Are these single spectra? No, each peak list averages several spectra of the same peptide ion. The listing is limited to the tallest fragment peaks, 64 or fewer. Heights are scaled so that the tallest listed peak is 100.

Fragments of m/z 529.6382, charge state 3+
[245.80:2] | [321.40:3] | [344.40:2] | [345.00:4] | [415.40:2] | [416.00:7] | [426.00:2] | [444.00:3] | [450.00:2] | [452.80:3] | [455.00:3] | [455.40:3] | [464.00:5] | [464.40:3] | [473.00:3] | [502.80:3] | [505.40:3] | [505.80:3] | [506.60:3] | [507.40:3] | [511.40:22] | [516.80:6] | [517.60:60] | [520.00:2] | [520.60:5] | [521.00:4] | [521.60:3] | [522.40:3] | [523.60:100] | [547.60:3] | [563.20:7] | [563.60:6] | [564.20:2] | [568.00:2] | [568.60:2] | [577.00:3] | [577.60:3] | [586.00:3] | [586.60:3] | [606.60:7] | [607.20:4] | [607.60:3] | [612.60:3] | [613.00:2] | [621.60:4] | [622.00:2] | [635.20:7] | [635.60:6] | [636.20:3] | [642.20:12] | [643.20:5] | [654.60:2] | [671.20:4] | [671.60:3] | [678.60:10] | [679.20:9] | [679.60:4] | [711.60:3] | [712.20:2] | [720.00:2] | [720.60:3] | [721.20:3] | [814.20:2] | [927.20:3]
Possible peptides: {"ETSGSLQEILLAVVK": "99%"}
Molecular formula: C70H123N17O24 | Intensity explained: 39% | Residues whose order the peaks leave open: E1-T2, S3-I9, V13-K15
Peak identities:
345.00: y3
416.00: y4
642.20: y6
678.60: y13 2+
511.40: y5-H2O
523.60: prec-H2O 3+
643.20: y6 13C

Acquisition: This sample is of Danio rerio origin. Fragmentation method: CID. Low-resolution MS/MS; allow 0.5 m/z on fragment masses.